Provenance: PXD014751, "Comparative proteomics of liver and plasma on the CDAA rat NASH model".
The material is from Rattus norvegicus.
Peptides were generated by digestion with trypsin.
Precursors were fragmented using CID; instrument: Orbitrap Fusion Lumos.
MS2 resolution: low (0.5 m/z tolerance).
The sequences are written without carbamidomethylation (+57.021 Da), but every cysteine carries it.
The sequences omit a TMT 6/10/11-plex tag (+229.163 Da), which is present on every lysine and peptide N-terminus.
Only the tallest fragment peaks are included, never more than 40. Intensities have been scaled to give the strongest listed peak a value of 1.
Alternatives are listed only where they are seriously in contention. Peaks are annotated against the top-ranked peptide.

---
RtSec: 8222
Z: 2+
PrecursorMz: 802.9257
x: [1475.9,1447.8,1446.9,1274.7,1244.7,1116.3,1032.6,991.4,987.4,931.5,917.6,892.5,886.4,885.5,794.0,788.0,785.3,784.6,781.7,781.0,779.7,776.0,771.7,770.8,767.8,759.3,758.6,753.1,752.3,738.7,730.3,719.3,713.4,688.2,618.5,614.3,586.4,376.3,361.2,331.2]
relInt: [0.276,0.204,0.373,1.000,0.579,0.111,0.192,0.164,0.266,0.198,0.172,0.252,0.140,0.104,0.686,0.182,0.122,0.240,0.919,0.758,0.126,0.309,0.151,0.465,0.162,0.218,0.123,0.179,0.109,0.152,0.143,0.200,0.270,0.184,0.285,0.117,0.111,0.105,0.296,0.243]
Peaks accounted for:
361.2  y3
892.5  y8
991.4  y9
1274.7  y12
331.2  b1
614.3  b4
713.4  b5
784.6  b6
931.5  b7
1032.6  b8
1244.7  b10
586.4  a4
794.0  precursor-18^2
Putative peptide: TPSVVAFTPDGER (confidence 99%)
PTMs: only the fixed ones; Calculated monoisotopic mass: 1603.8409 Da; Taxon: Rattus norvegicus; Cleavage: one end was not made by the enzyme; Residues the ladder does not order: P2-V4, P9-D10, G11-R13